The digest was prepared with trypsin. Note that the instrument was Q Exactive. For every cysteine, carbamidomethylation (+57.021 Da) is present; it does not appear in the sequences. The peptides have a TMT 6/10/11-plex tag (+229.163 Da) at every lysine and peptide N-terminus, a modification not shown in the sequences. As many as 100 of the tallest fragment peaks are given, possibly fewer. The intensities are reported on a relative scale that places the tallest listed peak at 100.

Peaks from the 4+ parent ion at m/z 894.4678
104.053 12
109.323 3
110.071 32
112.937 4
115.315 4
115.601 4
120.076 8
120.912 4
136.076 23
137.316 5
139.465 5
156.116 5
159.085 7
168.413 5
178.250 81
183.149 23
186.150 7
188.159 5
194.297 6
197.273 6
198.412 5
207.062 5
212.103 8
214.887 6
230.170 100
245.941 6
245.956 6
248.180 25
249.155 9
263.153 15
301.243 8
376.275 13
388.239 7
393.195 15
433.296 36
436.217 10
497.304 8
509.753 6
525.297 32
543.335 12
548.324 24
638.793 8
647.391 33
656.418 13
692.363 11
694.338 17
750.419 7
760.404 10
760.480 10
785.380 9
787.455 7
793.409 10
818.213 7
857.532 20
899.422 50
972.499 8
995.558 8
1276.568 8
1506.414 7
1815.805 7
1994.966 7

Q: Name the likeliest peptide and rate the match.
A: GTHMENVYDFYKPNLASEYPIVDGK (confidence 0.99)

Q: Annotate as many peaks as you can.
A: 104.053 (immonium M), 110.071 (immonium H), 136.076 (immonium Y), 212.103 (int. PN), 230.170 (cleaved tag), 263.153 (b3++), 376.275 (y1), 388.239 (b2), 393.195 (b5++), 433.296 (y2), 497.304 (a3), 525.297 (b3), 548.324 (y3), 638.793 (b9++), 647.391 (y4), 760.480 (y5), 785.380 (b5), 857.532 (y6), 899.422 (b6)

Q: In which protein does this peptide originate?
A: Hydroxymethylglutaryl-CoA synthase, mitochondrial (HMGCS2, P54868), residues 232 to 256.

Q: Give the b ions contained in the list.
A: b2, b3, b5, b6 and b9.

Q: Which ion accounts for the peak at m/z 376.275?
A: Assignment for m/z 376.275: y1, i.e. the last residue (K), charge 1+.

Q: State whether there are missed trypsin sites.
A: None.